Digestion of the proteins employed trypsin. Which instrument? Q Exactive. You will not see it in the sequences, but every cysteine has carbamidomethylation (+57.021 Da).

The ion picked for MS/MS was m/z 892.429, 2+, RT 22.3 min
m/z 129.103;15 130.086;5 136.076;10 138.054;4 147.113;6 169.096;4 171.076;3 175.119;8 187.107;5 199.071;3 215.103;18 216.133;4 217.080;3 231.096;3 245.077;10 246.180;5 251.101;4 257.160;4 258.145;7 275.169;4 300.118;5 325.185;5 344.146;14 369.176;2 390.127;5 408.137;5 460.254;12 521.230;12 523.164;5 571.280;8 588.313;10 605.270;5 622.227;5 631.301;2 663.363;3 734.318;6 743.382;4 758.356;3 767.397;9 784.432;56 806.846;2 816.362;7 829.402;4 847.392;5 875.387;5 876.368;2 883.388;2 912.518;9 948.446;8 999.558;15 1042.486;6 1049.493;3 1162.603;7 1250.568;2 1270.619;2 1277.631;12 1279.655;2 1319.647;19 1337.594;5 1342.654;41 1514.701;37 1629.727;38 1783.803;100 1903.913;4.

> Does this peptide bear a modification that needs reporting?
No.

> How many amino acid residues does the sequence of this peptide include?
15 residues long.

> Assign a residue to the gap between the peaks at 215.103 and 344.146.
For a gap of 129.043, the match is glutamate (E), with residue mass 129.043.

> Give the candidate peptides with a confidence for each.
VDEYDYSKPVQGQQK - 99%

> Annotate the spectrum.
129.103 y1-H2O, 130.086 y1-NH3, 136.076 Imm-Y, 147.113 y1, 187.107 a2, 215.103 b2, 257.160 y2-H2O, 258.145 y2-NH3, 275.169 y2, 325.185 PVQ internal, 344.146 b3, 390.127 DEY-H2O internal, 408.137 DEY internal, 460.254 y4, 523.164 DEYD internal, 571.280 y5-NH3, 588.313 y5, 622.227 b5, 767.397 y7-NH3, 784.432 y7, 912.518 y8, 999.558 y9, 1162.603 y10, 1277.631 y11

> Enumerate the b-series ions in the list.
b2, b3 and b5.

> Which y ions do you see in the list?
y1, y2, y4, y5, y7, y8, y9, y10 and y11.